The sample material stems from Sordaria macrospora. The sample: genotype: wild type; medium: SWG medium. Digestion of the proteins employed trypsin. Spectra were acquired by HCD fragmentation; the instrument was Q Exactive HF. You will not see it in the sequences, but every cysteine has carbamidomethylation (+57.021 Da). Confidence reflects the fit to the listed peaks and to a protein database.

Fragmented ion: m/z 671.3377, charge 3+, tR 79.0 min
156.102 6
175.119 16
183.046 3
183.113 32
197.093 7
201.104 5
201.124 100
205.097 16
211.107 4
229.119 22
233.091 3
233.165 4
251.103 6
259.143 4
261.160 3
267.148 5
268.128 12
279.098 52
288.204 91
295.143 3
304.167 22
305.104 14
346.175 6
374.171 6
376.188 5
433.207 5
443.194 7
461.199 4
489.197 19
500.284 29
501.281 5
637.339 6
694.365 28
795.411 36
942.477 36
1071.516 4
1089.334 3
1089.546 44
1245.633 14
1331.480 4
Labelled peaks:
mz,ion
201.124,a2
288.204,y2
279.098,YD internal
1089.546,y9
942.477,y8
795.411,y7
500.284,y4
694.365,y6
229.119,b2
304.167,FGV internal
489.197,b4-H2O
175.119,y1
205.097,FG internal
1245.633,y11
637.339,y5
374.171,b3-H2O
251.103,YD-CO internal
433.207,DLFG internal
267.148,FF-CO internal
376.188,DLF internal
211.107,b2-H2O
233.165,LF-CO internal
261.160,LF internal
295.143,FF internal
Peptide: EVYDLFGVFFTGHPDLR, firm, 99%
Elemental formula: C96H134N22O26
Calculated mass: 2010.9840 Da
Explained intensity: 83%
Backbone bonds with an ion: 10 of 16
Source protein: NADH:ubiquinone oxidoreductase 30kDa subunit domain-containing protein (SMACR_00656, A0A8S8ZT10)
Protein positions: 189-205
Taxon: Sordaria macrospora
Neutral mass: 2010.991 Da
Order not shown by the fragments: E1-V2, Y3-F6, G7-V8, P14-D15